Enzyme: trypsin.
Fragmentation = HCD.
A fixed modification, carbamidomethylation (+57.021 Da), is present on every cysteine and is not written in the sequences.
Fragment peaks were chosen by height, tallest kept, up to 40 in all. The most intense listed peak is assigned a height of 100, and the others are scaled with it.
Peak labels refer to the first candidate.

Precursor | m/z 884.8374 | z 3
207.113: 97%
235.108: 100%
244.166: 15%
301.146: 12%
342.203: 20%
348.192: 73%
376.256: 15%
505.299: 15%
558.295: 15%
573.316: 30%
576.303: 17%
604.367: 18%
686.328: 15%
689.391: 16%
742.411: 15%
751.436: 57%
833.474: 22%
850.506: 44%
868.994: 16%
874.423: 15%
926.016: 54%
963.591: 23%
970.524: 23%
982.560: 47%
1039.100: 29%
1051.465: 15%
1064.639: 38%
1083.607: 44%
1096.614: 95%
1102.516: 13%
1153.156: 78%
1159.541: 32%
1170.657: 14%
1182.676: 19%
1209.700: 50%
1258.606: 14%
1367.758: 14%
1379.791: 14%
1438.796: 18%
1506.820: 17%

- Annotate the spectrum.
  376.256 y3 | 505.299 y4 | 604.367 y5 | 751.436 y6 | 850.506 y7 | 963.591 y8 | 1064.639 y9 | 1379.791 y12 | 833.474 y15²⁺ | 868.994 y16²⁺ | 926.016 y17²⁺ | 982.560 y18²⁺ | 1039.100 y19²⁺ | 1096.614 y20²⁺ | 1153.156 y21²⁺ | 1209.700 y22²⁺ | 235.108 b2 | 348.192 b3 | 576.303 b5 | 689.391 b6 | 558.295 b5-H2O | 970.524 b9-NH3 | 207.113 a2 | 342.203 internal LLD

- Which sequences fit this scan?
  SFLLDLLNATGKDSLTLVFVETKK
Conf.: firm
Also possible: none

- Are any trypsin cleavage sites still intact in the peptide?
  The count is 2, after K12 and K23.

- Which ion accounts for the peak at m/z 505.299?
  At m/z 505.299 the ion is y4, which denotes the last 4 residues (ETKK), charge 1+.

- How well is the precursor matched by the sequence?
  The error is +4.4 ppm relative to the theoretical m/z of 884.8335.

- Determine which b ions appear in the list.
  b2, b3, b5 and b6.